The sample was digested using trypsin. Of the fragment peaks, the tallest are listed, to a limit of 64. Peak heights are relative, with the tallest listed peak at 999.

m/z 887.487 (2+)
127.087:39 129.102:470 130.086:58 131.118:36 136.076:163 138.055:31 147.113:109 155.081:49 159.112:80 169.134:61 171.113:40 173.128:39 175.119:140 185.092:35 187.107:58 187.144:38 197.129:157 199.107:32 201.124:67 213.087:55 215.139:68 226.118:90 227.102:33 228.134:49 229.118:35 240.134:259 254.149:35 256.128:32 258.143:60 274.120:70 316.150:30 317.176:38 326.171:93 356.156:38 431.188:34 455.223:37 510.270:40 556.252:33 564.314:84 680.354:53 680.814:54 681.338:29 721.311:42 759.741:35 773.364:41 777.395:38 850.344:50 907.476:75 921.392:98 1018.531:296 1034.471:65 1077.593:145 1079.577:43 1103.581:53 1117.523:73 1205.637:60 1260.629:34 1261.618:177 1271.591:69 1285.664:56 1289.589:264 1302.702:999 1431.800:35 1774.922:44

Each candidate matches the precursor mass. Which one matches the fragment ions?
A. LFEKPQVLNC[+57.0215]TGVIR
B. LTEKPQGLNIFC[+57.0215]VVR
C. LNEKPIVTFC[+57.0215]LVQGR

Candidate B. The counts of b and y ions that match are 1 for A, 7 for B and 3 for C.

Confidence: 99%
Fragment annotation: y1 (175.119), y5 (680.354), y7 (907.476), y9 (1077.593), y10 (1205.637), y11 (1302.702), b2 (215.139), y11-NH3 (1285.664), b2-H2O (197.129), b3-H2O (326.171), a2 (187.144), int(PQGLN) (510.270)